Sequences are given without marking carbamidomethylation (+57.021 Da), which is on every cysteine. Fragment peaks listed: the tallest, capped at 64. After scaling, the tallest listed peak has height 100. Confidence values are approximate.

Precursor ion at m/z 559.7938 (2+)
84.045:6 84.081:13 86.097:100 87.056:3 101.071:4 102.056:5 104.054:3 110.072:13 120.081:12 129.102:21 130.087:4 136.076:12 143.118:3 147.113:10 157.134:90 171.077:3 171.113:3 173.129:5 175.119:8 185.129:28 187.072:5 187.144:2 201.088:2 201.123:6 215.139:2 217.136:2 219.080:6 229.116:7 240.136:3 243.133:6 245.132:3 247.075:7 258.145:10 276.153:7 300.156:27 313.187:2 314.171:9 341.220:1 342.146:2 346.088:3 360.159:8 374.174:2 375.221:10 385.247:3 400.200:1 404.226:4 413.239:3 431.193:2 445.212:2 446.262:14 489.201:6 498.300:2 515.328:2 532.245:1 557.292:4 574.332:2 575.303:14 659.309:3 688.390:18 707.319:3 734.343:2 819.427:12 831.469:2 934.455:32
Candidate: ALDMLEAVEK
Confidence: 99%
Also possible: -
Mods: none
Formula: C48H83N11O17S
Calculated monoisotopic mass: 1117.5689 Da
Explained intensity: 83%
Bond coverage: 8 of 9
Protein match: ATP-dependent helicase/nuclease subunit A (addA, Q8DT76)
Protein positions: 985-994
Organism: Streptococcus mutans
Measured neutral mass: 1117.573 Da
Residues whose order the peaks leave open: A1-L2
Peaks accounted for: 147.113 y1; 276.153 y2; 375.221 y3; 446.262 y4; 575.303 y5; 688.390 y6; 819.427 y7; 934.455 y8; 185.129 b2; 300.156 b3; 431.193 b4; 129.102 y1-18; 130.087 y1-17; 258.145 y2-18; 557.292 y5-18; 157.134 a2; 143.118 int(AV-28); 171.113 int(AV); 201.088 int(EA); 201.123 int(LD-28); 215.139 int(LE-28); 217.136 int(ML-28); 219.080 int(DM-28); 229.116 int(LD); 243.133 int(LE); 245.132 int(ML); 247.075 int(DM); 314.171 int(LEA); 360.159 int(LDM); 374.174 int(MLE); 413.239 int(LEAV); 445.212 int(MLEA); 489.201 int(DMLE); 84.045 imm. E-18; 84.081 imm. K-17; 86.097 imm. L/I; 102.056 imm. E; 104.054 imm. M

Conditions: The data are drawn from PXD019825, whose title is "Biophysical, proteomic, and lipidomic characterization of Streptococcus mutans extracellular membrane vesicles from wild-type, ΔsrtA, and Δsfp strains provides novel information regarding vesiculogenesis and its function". Sampled organism(s): Streptococcus mutans serotype C. The sample: material: cytoplasmic membrane; medium: Terleckyj defined medium; genotype: srtA deletion. The protease here was trypsin. What were the spectra measured on? Q Exactive HF.